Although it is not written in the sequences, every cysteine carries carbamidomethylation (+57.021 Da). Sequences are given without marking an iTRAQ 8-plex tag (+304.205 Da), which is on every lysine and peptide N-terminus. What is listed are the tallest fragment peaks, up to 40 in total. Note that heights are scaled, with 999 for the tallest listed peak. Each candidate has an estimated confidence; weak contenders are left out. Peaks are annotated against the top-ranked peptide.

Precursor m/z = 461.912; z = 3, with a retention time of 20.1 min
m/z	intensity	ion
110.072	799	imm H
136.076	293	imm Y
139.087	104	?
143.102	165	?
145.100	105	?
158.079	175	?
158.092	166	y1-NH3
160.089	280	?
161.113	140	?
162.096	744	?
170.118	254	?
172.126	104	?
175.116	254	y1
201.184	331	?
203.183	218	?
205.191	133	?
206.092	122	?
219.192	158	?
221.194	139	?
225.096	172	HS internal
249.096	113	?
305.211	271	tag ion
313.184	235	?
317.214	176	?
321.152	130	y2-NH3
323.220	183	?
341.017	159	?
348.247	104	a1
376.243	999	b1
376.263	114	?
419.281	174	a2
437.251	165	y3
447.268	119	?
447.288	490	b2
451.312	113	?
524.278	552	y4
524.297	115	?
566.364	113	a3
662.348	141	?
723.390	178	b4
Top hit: AAFEHSVYR
Assignment confidence: 0.99
Modified residues: only the fixed ones
Molecular formula: C56[13C]7H94N17[15N]O17
Monoisotopic mass: 1382.7250 Da
Bond coverage: 6 of 8
Protein match: 5'-nucleotidase (NT5E, A0ABI7XXH5)
Species: Felis catus
Precursor neutral mass: 1382.714 Da
Residues whose order the peaks leave open: F3-E4, V7-Y8

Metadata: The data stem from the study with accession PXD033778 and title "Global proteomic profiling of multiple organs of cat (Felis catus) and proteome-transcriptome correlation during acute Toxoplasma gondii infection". The sample is from Felis catus. Sample conditions: time: 7 days post-infection. Protease used: trypsin. For these measurements the instrument was TripleTOF 5600.